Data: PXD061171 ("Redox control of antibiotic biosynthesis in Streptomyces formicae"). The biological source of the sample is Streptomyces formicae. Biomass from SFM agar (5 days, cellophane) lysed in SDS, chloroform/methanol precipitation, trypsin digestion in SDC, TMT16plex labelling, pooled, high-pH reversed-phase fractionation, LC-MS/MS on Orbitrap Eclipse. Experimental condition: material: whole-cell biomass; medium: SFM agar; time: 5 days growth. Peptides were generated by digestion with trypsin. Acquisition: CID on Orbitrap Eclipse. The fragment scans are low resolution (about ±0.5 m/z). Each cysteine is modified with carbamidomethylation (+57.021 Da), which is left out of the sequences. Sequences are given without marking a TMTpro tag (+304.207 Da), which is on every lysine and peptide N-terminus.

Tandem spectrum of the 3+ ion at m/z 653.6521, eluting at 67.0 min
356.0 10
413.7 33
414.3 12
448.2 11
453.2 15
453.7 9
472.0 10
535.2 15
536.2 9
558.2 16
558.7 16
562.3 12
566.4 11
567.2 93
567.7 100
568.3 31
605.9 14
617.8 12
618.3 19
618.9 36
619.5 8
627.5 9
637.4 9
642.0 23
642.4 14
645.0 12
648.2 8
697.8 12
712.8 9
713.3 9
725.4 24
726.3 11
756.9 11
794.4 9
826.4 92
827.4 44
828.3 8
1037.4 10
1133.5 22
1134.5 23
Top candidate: ADAYTPGDTDLSWSR
Estimated confidence: 0.90
Also possible: none in contention
Calculated monoisotopic mass: 1957.9342 Da
Precursor error: +0.1 ppm
Intensity explained: 48%
Bond coverage: 6 of 14
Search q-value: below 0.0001
Taxon: Streptomyces formicae
Precursor neutral mass: 1957.934 Da
Residues whose order the peaks leave open: A1-A3, P6-D10, W13-R15
Interpreted peaks:
413.7	b5++
448.2	y3
535.2	y4
558.2	y10-H2O++
562.3	b3
567.7	y10++
617.8	y11++
648.2	y5
712.8	b11++
725.4	b4
726.3	b4 13C
826.4	b5
827.4	b5 13C
1133.5	y10